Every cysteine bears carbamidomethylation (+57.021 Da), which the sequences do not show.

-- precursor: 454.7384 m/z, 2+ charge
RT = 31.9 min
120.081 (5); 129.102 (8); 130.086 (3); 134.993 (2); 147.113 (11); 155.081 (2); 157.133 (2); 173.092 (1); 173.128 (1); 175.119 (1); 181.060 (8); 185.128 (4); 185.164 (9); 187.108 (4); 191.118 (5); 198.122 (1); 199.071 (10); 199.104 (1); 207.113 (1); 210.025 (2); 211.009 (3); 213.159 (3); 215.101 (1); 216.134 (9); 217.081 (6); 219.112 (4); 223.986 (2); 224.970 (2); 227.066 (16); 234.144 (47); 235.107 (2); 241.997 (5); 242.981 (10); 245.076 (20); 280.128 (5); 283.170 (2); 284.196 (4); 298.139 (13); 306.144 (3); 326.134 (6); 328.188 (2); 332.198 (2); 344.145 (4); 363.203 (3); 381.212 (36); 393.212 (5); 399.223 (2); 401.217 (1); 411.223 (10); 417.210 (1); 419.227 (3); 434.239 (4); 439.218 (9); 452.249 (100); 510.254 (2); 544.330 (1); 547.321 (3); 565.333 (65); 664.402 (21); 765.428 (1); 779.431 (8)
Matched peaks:
120.081,F immonium
129.102,y1-H2O
130.086,y1-NH3
147.113,y1
157.133,internal IA-CO
185.128,internal IA
185.164,internal VI-CO
187.108,internal DV-CO
191.118,internal AF-CO
207.113,internal FS-CO
213.159,internal VI
215.101,internal DV
216.134,y2-H2O
217.081,a2
219.112,internal AF
227.066,b2-H2O
234.144,y2
235.107,internal FS
245.076,b2
283.170,y5 2+
284.196,internal VIA
306.144,internal AFS
326.134,b3-H2O
328.188,internal DVI
332.198,internal IAF
344.145,b3
363.203,y3-H2O
381.212,y3
399.223,internal DVIA
419.227,internal IAFS
434.239,y4-H2O
439.218,b4-H2O
452.249,y4
510.254,b5-H2O
547.321,y5-H2O
565.333,y5
664.402,y6
779.431,y7
Rank 1: EDVIAFSK - secure, 99%
Modified residues: none; Elemental formula: C41H65N9O14; Monoisotopic mass: 907.4651 Da; Mass error: -3.1 ppm; Intensity explained: 83%; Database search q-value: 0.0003; Neutral mass: 907.462 Da; Order not shown by the fragments: none

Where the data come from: The digest was prepared with trypsin. Acquisition: HCD on LTQ Orbitrap Elite.